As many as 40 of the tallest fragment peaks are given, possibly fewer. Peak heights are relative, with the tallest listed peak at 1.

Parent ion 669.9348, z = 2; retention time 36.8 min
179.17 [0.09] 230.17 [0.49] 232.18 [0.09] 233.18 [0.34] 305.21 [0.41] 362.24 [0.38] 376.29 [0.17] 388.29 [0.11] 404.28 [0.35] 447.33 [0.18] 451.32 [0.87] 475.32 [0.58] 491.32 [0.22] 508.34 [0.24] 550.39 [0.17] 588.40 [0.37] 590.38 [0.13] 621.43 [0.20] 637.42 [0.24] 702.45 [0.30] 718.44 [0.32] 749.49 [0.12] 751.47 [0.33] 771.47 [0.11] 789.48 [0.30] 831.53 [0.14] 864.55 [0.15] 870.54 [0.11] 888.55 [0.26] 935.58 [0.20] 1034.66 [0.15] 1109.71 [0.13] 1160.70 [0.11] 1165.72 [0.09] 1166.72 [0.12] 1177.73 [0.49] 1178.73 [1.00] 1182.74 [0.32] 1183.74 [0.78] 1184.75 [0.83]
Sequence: [+304.2071]-VSVQLGK[+304.2071]
Certainty: confident
PTMs: a TMTpro tag on the N-terminus and a TMTpro tag on K7
Molecular formula: C48[13C]14H109N11[15N]4O16
Theoretical neutral mass: 1337.8528 Da
Share of listed intensity explained: 31%
Bond coverage: 6 of 6
Protein match: Kinetochore-associated protein DSN1 homolog (DSN1, Q9H410)
Protein's organism: Homo sapiens
Neutral mass: 1337.855 Da
Residues the ladder does not order: none
Explained peaks:
179.17 [0.09](unknown) 230.17 [0.49](unknown) 232.18 [0.09](unknown) 233.18 [0.34](unknown) 305.21 [0.41](whole tag) 362.24 [0.38](unknown) 376.29 [0.17](a(1)) 388.29 [0.11](unknown) 404.28 [0.35](b(1)) 447.33 [0.18](unknown) 451.32 [0.87](y(1)) 475.32 [0.58](unknown) 491.32 [0.22](b(2)) 508.34 [0.24](y(2)) 550.39 [0.17](unknown) 588.40 [0.37](unknown) 590.38 [0.13](b(3)) 621.43 [0.20](y(3)) 637.42 [0.24](unknown) 702.45 [0.30](unknown) 718.44 [0.32](b(4)) 749.49 [0.12](y(4)) 751.47 [0.33](unknown) 771.47 [0.11](unknown) 789.48 [0.30](unknown) 831.53 [0.14](b(5)) 864.55 [0.15](unknown) 870.54 [0.11](b(6)-H2O) 888.55 [0.26](b(6)) 935.58 [0.20](y(6)) 1034.66 [0.15](unknown) 1109.71 [0.13](unknown) 1160.70 [0.11](unknown) 1165.72 [0.09](unknown) 1166.72 [0.12](unknown) 1177.73 [0.49](unknown) 1178.73 [1.00](unknown) 1182.74 [0.32](unknown) 1183.74 [0.78](unknown) 1184.75 [0.83](unknown)

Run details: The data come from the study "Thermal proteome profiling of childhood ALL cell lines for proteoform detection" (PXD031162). Sample origin: Homo sapiens. Experimental condition: material: cells; health: childhood B cell precursor acute lymphoblastic leukemia; extract: soluble protein after heat treatment; fraction: 56. Peptides were produced with trypsin as the protease. Setup: Q Exactive HF, HCD.